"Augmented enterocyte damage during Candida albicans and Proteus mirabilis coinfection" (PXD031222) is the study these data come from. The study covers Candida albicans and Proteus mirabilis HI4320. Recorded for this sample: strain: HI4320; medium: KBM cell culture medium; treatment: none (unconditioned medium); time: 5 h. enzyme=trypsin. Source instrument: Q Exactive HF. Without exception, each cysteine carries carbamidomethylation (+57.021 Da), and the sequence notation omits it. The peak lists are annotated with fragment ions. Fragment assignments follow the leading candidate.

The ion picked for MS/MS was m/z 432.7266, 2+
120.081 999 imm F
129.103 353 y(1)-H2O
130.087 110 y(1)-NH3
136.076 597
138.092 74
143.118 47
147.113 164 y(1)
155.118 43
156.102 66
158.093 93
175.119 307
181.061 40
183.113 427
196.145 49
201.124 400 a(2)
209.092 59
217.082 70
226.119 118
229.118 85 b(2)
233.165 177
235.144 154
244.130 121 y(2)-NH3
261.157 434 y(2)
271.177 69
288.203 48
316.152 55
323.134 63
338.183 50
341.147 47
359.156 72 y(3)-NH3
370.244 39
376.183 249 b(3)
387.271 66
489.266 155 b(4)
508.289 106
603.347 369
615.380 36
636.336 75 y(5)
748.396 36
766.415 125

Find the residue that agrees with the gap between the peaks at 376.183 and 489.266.
The spacing comes out at 113.083. That corresponds to leucine or isoleucine (L/I), residue mass 113.084.

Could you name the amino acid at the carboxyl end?
K (lysine).

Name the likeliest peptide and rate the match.
EVFLDNK (99%)

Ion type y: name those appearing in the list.
y1, y2 and y5.

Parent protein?
RNA polymerase-associated protein RapA (rapA, B4F2H6, Proteus mirabilis), residues 98 to 104.